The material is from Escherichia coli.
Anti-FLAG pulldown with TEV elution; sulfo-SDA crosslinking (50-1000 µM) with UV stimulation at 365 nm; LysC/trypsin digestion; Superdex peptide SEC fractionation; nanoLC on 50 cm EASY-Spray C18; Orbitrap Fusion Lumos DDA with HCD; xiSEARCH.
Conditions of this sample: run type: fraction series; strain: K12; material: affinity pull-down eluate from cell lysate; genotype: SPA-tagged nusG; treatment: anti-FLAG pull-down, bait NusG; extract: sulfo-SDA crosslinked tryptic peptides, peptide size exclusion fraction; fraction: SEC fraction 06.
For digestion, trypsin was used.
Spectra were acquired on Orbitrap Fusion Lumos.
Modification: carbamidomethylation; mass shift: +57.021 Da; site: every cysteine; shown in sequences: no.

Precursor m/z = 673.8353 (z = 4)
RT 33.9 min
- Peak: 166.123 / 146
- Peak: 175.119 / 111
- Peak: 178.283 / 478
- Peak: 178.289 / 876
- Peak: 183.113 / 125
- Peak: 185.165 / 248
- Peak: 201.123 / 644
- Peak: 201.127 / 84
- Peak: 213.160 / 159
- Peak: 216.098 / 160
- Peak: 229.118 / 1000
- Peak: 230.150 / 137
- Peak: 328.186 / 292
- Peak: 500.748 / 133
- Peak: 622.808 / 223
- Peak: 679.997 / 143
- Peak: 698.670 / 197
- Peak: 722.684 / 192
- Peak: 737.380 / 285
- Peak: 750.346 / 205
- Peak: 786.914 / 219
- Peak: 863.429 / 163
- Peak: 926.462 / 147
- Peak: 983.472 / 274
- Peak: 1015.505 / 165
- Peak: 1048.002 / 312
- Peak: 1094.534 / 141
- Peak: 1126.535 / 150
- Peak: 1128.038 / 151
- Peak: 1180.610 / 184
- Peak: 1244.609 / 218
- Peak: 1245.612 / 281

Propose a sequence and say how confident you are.
VEVLSAGADDYVTKPFHIEEVM(ox)AR, 99%

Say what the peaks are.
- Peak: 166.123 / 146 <?>
- Peak: 175.119 / 111 <y1>
- Peak: 178.283 / 478 <?>
- Peak: 178.289 / 876 <?>
- Peak: 183.113 / 125 <?>
- Peak: 185.165 / 248 <VL-CO internal>
- Peak: 201.123 / 644 <a2>
- Peak: 201.127 / 84 <?>
- Peak: 213.160 / 159 <VL internal>
- Peak: 216.098 / 160 <SAG internal>
- Peak: 229.118 / 1000 <b2>
- Peak: 230.150 / 137 <TK internal>
- Peak: 328.186 / 292 <b3>
- Peak: 500.748 / 133 <y8++>
- Peak: 622.808 / 223 <y10++>
- Peak: 679.997 / 143 <?>
- Peak: 698.670 / 197 <y18+++>
- Peak: 722.684 / 192 <?>
- Peak: 737.380 / 285 <y12++>
- Peak: 750.346 / 205 <y6>
- Peak: 786.914 / 219 <y13++>
- Peak: 863.429 / 163 <y7>
- Peak: 926.462 / 147 <?>
- Peak: 983.472 / 274 <y16++>
- Peak: 1015.505 / 165 <?>
- Peak: 1048.002 / 312 <?>
- Peak: 1094.534 / 141 <y20-CH4SO++>
- Peak: 1126.535 / 150 <y20++>
- Peak: 1128.038 / 151 <?>
- Peak: 1180.610 / 184 <y10-CH4SO>
- Peak: 1244.609 / 218 <y10>
- Peak: 1245.612 / 281 <y10 M+1>

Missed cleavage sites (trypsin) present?
No site was missed.

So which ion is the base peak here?
m/z 229.118 is labelled b2, which refers to the first 2 residues (VE), charge 1+.

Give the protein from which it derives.
Transcriptional regulatory protein PhoP (phoP, Q8X738), residues 88 to 111.

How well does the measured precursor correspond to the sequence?
The calculated m/z equals 673.8376; accordingly, the error equals -3.5 ppm.